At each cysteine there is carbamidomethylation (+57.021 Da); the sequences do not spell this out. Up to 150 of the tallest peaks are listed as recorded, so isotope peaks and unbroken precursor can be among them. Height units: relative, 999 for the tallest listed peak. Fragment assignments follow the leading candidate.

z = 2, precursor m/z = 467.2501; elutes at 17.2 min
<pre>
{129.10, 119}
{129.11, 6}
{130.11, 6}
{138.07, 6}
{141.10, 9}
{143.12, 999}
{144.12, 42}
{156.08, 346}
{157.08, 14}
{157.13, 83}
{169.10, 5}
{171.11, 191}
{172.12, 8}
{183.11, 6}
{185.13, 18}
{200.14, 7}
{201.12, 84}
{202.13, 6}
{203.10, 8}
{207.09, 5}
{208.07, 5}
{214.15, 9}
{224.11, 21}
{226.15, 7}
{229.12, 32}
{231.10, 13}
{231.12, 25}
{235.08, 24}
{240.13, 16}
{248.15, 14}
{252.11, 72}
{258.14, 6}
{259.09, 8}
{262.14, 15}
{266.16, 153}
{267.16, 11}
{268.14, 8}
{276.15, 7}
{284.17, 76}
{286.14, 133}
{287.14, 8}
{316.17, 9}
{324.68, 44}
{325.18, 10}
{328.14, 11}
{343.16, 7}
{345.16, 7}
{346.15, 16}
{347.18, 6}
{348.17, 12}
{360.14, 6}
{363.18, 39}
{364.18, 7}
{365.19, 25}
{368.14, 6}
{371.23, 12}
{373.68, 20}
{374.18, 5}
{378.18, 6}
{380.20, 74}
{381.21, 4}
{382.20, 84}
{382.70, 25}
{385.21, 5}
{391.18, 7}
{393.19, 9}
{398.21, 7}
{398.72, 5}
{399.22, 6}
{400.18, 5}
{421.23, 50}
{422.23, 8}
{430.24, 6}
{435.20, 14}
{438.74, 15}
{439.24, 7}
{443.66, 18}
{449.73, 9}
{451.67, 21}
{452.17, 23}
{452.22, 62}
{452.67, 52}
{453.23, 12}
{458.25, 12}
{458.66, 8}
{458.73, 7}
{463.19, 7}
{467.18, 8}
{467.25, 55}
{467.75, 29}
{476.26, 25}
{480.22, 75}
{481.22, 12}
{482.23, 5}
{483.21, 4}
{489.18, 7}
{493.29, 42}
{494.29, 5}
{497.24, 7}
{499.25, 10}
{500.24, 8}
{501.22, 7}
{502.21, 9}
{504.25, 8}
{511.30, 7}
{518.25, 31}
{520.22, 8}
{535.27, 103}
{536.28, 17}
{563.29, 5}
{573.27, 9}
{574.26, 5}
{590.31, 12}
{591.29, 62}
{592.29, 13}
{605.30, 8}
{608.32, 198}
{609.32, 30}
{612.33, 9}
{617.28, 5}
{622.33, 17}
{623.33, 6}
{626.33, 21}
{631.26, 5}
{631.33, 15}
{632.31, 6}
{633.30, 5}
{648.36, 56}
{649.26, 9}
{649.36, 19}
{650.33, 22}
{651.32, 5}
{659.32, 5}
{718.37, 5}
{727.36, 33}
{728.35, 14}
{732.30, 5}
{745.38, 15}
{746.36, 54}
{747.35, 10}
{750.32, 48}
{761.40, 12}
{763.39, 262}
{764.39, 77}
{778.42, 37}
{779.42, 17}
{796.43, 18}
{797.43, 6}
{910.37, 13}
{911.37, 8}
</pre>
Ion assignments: a_2 (143.12), y_1 (156.08), y_6 (763.39), b_2 (171.11), y_2-18 (266.16), b_3 (286.14), y_4 (535.27), y_6^2+ (382.20), int(ID-28) (201.12), y_6 iso1 (764.39), y_2 (284.17), int(DINH) (480.22), int(NHK) (380.20), int(NH) (252.11), y_5 (648.36), precursor^2+ (467.25), y_6-17 (746.36), y_3 (421.23), y_5^2+ (324.68), int(INHK) (493.29), a_2 iso1 (144.12), b_7 (778.42), int(ID) (229.12), y_4-17 (518.25), precursor^2+ iso1 (467.75), y_6^2+ iso1 (382.70), int(INH) (365.19), b_6 (650.33), int(NH-28) (224.11), y_6-17^2+ (373.68), y_5 iso1 (649.36), y_4 iso1 (536.28), a_6 (622.33), b_7 iso1 (779.42), y_6-18 (745.38), y_7^2+ (438.74), y_5-17 (631.33), y_1 iso1 (157.08), precursor-18^2+ (458.25), a_4 (371.23), int(DINH) iso1 (481.22), b_7-17 (761.40), y_2-18 iso1 (267.16), y_5^2+ iso1 (325.18), y_5-17^2+ (316.17), b_3 iso1 (287.14), b_2 iso1 (172.12), y_4^2+ (268.14), y_3 iso1 (422.23), precursor-17^2+ (458.73), int(DIN) (343.16), y_7^2+ iso1 (439.24), a_3 (258.14), int(ID-28) iso1 (202.13), b_6-18 (632.31), y_1-18 (138.07), b_4 (399.22), int(INHK) iso1 (494.29), int(DINH) iso2 (482.23), b_6-17 (633.30), y_6-17^2+ iso1 (374.18), int(NHK) iso1 (381.21)
Assignment: GIDINHKH (confidence 99%)
Modifications: none
Elemental formula: C40H64N14O12
Monoisotopic mass: 932.4828 Da
Bond coverage: 7 of 7
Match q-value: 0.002
Measured neutral mass: 932.486 Da
Specificity: one end was not made by the enzyme
Order taken from the database: none

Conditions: In terms of species, the sample is from Trichoplusia ni. Digestion protease: Asp-N. Run on Orbitrap Exploris 480, fragmented with HCD.